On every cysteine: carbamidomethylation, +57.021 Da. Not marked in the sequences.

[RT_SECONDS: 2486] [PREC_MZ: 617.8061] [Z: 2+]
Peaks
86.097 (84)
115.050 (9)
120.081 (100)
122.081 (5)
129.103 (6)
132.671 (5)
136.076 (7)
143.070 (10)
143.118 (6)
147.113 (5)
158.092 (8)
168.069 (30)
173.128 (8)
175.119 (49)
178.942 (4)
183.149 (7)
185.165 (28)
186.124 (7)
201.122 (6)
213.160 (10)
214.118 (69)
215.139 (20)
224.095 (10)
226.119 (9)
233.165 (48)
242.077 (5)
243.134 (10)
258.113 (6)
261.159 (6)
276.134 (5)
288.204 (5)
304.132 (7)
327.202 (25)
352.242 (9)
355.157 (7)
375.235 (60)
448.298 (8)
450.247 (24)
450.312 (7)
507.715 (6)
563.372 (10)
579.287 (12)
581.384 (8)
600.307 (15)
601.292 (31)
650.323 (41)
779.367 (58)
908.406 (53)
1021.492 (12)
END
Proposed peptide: (+43.01)-AVLEEAEFQR
Estimated probability: 85%
Modified residues: carbamylation on the N-terminus | Formula: C53H83N15O19 | Calculated monoisotopic mass: 1233.5990 Da | Precursor mass error: -1.1 ppm | Bonds covered: 8 of 9 | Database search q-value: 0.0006 | Protein's organism: Mus musculus | Measured neutral mass: 1233.598 Da | Order taken from the database: F8-Q9
Fragment ions: 120.081 F immonium; 86.097 L/I immonium; 214.118 b2; 779.367 y6; 908.406 y7; 175.119 y1; 650.323 y5; 185.165 internal-VL-CO; 327.202 b3; 450.247 y3; 215.139 internal-LE-CO; 1021.492 y8; 579.287 y4; 213.160 internal-VL; 243.134 internal-LE; 115.050 b1; 158.092 y1-NH3; 186.124 a2; 276.134 internal-FQ

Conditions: organism=Mus musculus. The proteins underwent trypsin digestion. The data come from Q Exactive HF.